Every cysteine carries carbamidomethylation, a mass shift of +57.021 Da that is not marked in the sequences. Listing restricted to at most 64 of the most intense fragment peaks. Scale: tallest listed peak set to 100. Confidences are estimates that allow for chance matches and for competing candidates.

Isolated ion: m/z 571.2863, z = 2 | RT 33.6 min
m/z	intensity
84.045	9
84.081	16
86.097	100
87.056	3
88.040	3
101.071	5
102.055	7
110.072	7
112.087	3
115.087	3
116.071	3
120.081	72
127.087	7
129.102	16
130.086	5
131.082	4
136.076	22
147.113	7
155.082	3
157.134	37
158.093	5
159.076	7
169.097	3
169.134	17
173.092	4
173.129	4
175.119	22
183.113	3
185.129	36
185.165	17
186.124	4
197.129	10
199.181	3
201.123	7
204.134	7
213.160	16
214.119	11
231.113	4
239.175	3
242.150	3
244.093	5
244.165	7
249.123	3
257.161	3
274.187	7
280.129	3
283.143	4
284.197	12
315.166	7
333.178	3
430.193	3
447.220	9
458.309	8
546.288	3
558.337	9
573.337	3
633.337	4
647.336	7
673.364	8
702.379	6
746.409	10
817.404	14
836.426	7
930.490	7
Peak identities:
86.097 Imm-L/I
120.081 Imm-F
136.076 Imm-Y
175.119 y1
84.045 Imm-Q-NH3
558.337 y5
673.364 y6
836.426 y7
159.076 b2
101.071 Imm-Q
158.093 y1-NH3
131.082 a2
112.087 Imm-R-NH3
88.040 Imm-D
Candidates, best first: {"TGFYDLQAAR": "99%"}
Mods: none
Theoretical neutral mass: 1140.5564 Da
Explained intensity: 41%
Bond coverage: 5 of 9
Likely co-fragmented peptide: AIVIVTVNEGK (2+), giving y1 147.113, b2 185.129, y2 204.134, b3 284.197, y3 333.178, y4 447.220, y5 546.288, y6 647.336, y7 746.409

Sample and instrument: Protease used: trypsin. Tandem mass spectra were obtained by HCD.